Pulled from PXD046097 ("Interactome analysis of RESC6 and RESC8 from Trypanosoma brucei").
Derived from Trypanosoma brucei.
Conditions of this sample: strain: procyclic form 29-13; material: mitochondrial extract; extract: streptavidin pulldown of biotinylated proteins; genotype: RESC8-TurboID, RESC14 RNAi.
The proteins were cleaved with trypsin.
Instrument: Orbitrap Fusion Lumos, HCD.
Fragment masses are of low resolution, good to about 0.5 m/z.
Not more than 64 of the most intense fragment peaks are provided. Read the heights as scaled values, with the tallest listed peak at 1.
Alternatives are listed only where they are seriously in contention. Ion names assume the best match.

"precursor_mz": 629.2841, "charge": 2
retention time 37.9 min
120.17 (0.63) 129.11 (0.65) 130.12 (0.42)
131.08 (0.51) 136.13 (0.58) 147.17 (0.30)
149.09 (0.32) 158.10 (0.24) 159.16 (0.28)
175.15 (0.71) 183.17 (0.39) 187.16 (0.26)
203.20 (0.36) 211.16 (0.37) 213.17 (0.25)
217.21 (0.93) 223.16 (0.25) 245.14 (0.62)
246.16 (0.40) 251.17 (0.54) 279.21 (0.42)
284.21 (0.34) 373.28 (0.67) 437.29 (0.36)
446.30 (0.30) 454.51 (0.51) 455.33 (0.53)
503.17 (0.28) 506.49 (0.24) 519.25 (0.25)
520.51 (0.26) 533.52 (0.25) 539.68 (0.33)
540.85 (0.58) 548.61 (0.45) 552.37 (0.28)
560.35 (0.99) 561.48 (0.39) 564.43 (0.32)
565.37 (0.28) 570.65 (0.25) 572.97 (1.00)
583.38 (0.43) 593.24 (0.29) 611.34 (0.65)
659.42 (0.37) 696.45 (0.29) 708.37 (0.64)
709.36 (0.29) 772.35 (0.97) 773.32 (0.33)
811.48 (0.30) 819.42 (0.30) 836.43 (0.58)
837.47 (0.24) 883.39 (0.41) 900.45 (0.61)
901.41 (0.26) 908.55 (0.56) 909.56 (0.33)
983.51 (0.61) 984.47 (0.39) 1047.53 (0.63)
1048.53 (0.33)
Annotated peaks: 175.15 is y1 +R; 437.29 is y3 +M[+15.9949]D; 552.37 is y4 +D; 772.35 is y6 +GY; 900.45 is y7 +Q; 1047.53 is y8 +F; 572.97 is y9++ +P; 211.16 is b2 +IP; 158.10 is y1-NH3; 183.17 is a2; 120.17 is F immonium; 136.13 is Y immonium; 773.32 is y6 isotope; 901.41 is y7 isotope; 1048.53 is y8 isotope
Match: IPFQGYDM[+15.9949]DR
Estimated probability: 99%
Modifications: oxidation on M8
Formula: C55H80N14O18S
Mass error: +3.2 ppm
Bonds covered: 7 of 9
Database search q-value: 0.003
Protein: Uncharacterized protein (30M24.380, Q586P5)
Position in protein: 278-287
Species: Trypanosoma brucei
Observed mass: 1256.554 Da